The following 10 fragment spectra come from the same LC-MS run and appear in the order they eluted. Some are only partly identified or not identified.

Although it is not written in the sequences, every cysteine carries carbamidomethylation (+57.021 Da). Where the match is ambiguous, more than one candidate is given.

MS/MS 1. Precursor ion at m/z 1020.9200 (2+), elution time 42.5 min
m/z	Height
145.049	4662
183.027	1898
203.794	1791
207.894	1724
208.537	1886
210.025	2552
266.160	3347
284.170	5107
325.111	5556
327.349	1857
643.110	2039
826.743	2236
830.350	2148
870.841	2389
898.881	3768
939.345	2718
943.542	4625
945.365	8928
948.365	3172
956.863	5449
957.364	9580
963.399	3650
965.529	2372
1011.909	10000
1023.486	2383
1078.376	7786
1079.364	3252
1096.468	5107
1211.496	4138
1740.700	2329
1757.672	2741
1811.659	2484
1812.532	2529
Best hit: DEYERHN(deam)SYTCEATHK
Posterior probability: 0.90
PTMs: deamidation on N7 | Bonds covered: 5 of 15 | Stretches of unproven order: Y3-H6, S8-T14, H15-K16
Assigned peaks: y2-18 at 266.16 | y2 at 284.17 | y14^2 at 898.88 | b15-17^2 at 939.35 | b7 at 945.37 | y15^2 at 963.40 | precursor-18^2 at 1011.91 | y9 at 1096.47 | y10 at 1211.50 | b14 at 1757.67

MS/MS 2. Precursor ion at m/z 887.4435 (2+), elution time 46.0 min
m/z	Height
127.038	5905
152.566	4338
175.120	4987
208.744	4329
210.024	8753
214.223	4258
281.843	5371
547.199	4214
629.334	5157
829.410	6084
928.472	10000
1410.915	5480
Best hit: TSDQDAKVVAEPQTQR isolated at M+1
Posterior probability: 0.90
PTMs: none | Bonds covered: 5 of 15 | Organism: Homo sapiens | Stretches of unproven order: T1-D5, A6-V8, A10-E11, P12-Q15
Assigned peaks: y1 at 175.12 | b5 at 547.20 | y5 at 629.33 | y7 at 829.41 | y8 at 928.47

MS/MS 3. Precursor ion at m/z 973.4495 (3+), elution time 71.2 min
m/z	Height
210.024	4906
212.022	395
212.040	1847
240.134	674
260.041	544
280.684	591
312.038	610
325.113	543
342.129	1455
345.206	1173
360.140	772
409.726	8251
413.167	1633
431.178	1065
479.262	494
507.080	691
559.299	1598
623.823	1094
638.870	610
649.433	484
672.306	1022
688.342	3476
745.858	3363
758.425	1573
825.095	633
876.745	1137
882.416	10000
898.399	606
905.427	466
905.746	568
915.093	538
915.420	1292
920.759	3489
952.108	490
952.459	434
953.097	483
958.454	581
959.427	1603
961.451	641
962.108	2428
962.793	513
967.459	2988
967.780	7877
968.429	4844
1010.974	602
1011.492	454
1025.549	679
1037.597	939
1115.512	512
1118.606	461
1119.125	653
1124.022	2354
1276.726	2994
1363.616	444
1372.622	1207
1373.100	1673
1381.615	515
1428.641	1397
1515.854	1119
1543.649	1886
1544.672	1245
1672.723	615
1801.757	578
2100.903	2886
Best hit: ASN(deam)GNARPETVTNDDEEALDEETKRR
Posterior probability: 0.75
Competing matches: ASNGN(deam)ARPETVTNDDEEALDEETKRR, probability 0.10
Organism: Homo sapiens
Assigned peaks, taking the likeliest candidate: y4^2 at 280.68 | int(EET-18) at 342.13 | y5^2 at 345.21 | int(EET) at 360.14 | y6^2 at 409.73 | y9^2 at 559.30 | y10^2 at 623.82 | b7 at 672.31 | y11^2 at 688.34 | y12^2 at 745.86 | y23^3 at 882.42 | b9 at 898.40 | y24^3 at 920.76 | precursor-18^3 at 967.46 | precursor-17^3 at 967.78 | y17^2 at 1010.97 | y19-17^2 at 1115.51 | y19^2 at 1124.02 | b25-18^2 at 1363.62 | b25^2 at 1372.62 | b14 at 1428.64 | b15 at 1543.65 | b16 at 1672.72 | b17 at 1801.76 | b20 at 2100.90

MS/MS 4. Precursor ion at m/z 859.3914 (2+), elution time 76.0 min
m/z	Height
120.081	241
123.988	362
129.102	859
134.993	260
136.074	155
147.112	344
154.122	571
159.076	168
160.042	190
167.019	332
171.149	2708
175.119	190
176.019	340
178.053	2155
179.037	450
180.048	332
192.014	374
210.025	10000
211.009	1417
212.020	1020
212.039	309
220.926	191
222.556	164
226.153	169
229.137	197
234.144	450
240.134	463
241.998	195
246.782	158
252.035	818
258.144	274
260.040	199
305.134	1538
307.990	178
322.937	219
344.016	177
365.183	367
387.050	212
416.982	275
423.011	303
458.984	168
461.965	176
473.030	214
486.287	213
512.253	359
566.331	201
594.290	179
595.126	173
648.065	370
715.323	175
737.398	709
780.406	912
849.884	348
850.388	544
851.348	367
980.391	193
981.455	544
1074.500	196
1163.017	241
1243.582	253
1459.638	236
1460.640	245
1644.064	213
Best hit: KESEFDDEPKFMSK isolated at M+1
Posterior probability: 0.98
PTMs: none | Bonds covered: 7 of 13 | Organism: Homo sapiens | Stretches of unproven order: K1-E2, S3-D7, P9-K10
Assigned peaks: imm F at 120.08 | y1-18 at 129.10 | y1 at 147.11 | y2 at 234.14 | b2-18 at 240.13 | b2 at 258.14 | y3 at 365.18 | y4 at 512.25 | y6 at 737.40 | precursor-18^2 at 849.88 | precursor-18^2 iso1 at 850.39 | b7 at 851.35 | b8 at 980.39 | y12 at 1459.64 | y12 iso1 at 1460.64

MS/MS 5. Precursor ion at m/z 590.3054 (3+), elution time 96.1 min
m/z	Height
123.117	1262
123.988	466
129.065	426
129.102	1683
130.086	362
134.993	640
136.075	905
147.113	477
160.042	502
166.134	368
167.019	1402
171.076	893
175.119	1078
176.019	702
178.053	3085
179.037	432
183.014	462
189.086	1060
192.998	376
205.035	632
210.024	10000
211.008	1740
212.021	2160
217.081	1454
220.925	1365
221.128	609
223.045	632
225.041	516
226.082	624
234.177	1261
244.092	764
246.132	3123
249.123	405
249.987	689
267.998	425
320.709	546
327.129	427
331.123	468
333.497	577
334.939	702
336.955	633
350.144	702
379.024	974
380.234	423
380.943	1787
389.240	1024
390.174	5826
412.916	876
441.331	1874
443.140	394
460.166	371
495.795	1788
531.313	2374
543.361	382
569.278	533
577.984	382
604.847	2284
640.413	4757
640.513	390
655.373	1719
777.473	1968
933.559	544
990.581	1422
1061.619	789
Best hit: TDNETFAGGVHPAIALR
Posterior probability: 0.99
PTMs: none | Bonds covered: 11 of 16 | Organism: Homo sapiens | Stretches of unproven order: T1-D2, G9-V10, A13-L16
Assigned peaks: y1 at 175.12 | a2 at 189.09 | b2 at 217.08 | y6^2 at 320.71 | b3 at 331.12 | y7^2 at 389.24 | b4-17 at 443.14 | b4 at 460.17 | y10^2 at 495.80 | y11^2 at 531.31 | y5 at 543.36 | y12^2 at 604.85 | y6 at 640.41 | y13^2 at 655.37 | y7 at 777.47 | y9 at 933.56 | y10 at 990.58 | y11 at 1061.62

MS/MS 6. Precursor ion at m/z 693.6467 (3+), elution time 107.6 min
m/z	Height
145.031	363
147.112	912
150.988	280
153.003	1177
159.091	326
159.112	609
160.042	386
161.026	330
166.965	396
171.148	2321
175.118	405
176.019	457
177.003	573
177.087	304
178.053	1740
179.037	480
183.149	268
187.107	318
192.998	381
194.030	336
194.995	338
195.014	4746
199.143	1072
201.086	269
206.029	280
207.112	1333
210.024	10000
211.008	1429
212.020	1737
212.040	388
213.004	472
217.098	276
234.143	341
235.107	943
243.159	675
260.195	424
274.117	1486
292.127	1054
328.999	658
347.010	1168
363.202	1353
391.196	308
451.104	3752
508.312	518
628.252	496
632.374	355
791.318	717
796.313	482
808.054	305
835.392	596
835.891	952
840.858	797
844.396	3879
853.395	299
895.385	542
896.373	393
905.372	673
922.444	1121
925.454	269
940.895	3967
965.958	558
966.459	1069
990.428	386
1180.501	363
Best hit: VVAEVYDQERFDNSDLSA + a sodium ion in place of a proton (+21.982 Da) (site open)
Posterior probability: 0.40
Assigned peaks: a2 at 171.15 | y2 at 177.09 | b2 at 199.14 | y6 at 628.25 | y13^2 at 791.32 | y14^2 at 840.86 | b15^2 at 895.39 | y15-18^2 at 896.37 | y15^2 at 905.37 | y16^2 at 940.90 | y17^2 at 990.43

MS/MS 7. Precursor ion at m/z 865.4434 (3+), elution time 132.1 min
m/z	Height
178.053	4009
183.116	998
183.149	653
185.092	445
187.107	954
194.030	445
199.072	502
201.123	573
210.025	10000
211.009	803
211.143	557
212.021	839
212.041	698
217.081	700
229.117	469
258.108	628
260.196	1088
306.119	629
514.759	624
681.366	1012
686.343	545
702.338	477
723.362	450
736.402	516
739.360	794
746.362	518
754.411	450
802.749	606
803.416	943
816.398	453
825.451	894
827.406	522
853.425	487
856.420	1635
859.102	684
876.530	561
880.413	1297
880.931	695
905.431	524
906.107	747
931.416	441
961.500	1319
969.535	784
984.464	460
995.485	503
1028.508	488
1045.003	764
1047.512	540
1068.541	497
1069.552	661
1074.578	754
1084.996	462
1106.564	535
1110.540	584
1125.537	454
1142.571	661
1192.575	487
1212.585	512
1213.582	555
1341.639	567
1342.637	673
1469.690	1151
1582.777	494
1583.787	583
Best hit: KSKPESNEQVLSCEYITLNEPK isolated at M+1
Posterior probability: 0.20
Competing matches: LSASQSCVFRELLRNLCTFHR, probability 0.15
Assigned peaks, taking the likeliest candidate: y3^2 at 187.11 | b9^2 at 514.76 | precursor-18^3 at 859.10 | b9 at 1028.51 | b18-18^2 at 1045.00 | y9 at 1106.56 | b10-17 at 1110.54 | y19^2 at 1125.54 | b13-18 at 1469.69

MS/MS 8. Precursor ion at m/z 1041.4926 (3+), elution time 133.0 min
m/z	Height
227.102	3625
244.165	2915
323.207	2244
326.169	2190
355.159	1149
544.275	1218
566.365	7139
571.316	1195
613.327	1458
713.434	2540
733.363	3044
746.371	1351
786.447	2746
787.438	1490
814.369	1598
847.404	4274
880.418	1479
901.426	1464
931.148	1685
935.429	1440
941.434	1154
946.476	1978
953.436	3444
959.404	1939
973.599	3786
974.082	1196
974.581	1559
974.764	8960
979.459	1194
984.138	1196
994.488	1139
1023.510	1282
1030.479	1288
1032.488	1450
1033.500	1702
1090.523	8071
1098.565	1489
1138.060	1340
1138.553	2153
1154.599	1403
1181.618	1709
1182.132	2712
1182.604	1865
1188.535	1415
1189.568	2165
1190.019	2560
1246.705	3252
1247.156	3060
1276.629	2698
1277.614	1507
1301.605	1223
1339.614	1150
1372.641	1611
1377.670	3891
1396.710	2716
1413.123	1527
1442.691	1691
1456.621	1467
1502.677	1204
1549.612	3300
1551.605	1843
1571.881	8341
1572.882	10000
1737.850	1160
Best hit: TEQGGAHFSVSSLAEGSVTSVGSVNPAENFR isolated at M+1
Posterior probability: 0.55
Assigned peaks: y6 at 733.36 | b17-18^2 at 814.37 | y7 at 847.40 | y8 at 946.48 | y9 at 1033.50 | y10 at 1090.52 | b24^2 at 1138.06 | y23-18^2 at 1138.55 | b12 at 1188.54 | y12 at 1276.63 | b13 at 1301.61 | b14 at 1372.64 | y13 at 1377.67

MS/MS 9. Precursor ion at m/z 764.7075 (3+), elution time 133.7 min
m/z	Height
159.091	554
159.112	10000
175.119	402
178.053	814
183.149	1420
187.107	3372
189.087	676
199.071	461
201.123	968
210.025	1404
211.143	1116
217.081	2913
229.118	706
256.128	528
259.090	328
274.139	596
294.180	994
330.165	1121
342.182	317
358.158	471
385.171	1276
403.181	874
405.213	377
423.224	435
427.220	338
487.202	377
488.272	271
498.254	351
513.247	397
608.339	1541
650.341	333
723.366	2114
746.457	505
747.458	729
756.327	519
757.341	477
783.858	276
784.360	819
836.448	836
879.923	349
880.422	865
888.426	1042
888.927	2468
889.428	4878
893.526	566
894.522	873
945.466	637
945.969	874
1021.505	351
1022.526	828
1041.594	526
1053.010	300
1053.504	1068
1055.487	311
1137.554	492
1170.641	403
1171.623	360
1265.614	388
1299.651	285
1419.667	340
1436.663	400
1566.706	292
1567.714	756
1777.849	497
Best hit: QGSELPLQFLGSSEPCSDLAR isolated at M+1
Posterior probability: 0.30
Competing matches: IPTM(ox)GCLDLPGEDMRKTWR, probability 0.10
Assigned peaks, taking the likeliest candidate: y1 at 175.12 | y14^2 at 783.86 | y14^2 iso1 at 784.36 | y16-18^2 at 879.92 | y16-18^2 iso1 at 880.42 | y16^2 at 888.93 | y16^2 iso1 at 889.43 | y17^2 at 945.47 | y17^2 iso1 at 945.97 | y19^2 at 1053.50 | y14 at 1566.71 | y14 iso1 at 1567.71

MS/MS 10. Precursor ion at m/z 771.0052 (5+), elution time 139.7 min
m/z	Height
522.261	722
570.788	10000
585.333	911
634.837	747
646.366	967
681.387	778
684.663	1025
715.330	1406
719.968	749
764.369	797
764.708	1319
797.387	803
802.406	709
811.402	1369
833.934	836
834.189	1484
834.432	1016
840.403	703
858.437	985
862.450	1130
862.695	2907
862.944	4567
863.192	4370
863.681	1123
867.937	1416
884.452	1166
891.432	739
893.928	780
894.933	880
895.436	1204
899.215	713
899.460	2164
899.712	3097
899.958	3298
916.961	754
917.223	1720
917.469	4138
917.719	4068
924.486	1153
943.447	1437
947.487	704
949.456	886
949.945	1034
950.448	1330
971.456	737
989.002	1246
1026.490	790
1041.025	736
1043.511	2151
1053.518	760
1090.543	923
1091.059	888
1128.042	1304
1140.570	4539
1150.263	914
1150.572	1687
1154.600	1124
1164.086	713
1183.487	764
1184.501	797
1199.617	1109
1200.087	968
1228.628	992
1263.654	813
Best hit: ALAFN(deam)GVMFGDRPLKINHSNNAIVKPPEMTPQAAAK isolated at M+2
Posterior probability: 0.35
Competing matches: ALAFNGVMFGDRPLKINHSNN(deam)AIVKPPEMTPQAAAK isolated at M+2, probability 0.10; ALAFNGVMFGDRPLKIN(deam)HSNNAIVKPPEMTPQAAAK isolated at M+2, probability 0.05; ALAFNGVMFGDRPLKINHSN(deam)NAIVKPPEMTPQAAAK isolated at M+2, probability 0.05
Assigned peaks, taking the likeliest candidate: y10^2 at 522.26 | y11^2 at 570.79 | y6 at 585.33 | y12^2 at 634.84 | y10-17 at 1026.49 | y10 at 1043.51 | y11 at 1140.57

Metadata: Species listed for the study: Homo sapiens and Mus musculus. The enzyme used for digestion was trypsin. MS instrument: Q Exactive.